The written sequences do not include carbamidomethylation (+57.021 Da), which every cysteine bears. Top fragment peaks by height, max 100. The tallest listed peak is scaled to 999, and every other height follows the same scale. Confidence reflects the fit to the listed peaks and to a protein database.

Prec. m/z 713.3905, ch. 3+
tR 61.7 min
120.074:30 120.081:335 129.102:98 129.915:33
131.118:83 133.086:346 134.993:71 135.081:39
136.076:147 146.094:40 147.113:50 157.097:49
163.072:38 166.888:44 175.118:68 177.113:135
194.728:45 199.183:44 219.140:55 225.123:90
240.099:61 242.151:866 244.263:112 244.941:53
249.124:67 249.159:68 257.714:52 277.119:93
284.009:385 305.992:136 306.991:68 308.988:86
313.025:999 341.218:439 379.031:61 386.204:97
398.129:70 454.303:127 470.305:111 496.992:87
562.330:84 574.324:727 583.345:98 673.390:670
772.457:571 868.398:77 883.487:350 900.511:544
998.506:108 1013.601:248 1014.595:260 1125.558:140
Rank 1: LQVLEDGNQQIQVVGLQEK, probability 99%
Precursor error: +5.5 ppm
Matched intensity: 54%
Backbone bonds with an ion: 10 of 18
Source protein: Kinesin-like protein KIF2B (KIF2B, Q8N4N8)
Residues: 374-392
Organism: Homo sapiens
Precursor neutral mass: 2137.150 Da
Identified fragments: y1-H2O 129.102; y1 147.113; int(VG) 157.097; b2-NH3 225.123; b2 242.151; b3 341.218; y3-H2O 386.204; b4 454.303; y10-H2O²⁺ 562.330; y5 574.324; b5 583.345; y6 673.390; y7 772.457; y8-NH3 883.487; y8 900.511; y9 1013.601; b10 1125.558

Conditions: Organism: Homo sapiens. The peptides come from proteins digested with trypsin. The experiment used HCD for fragmentation.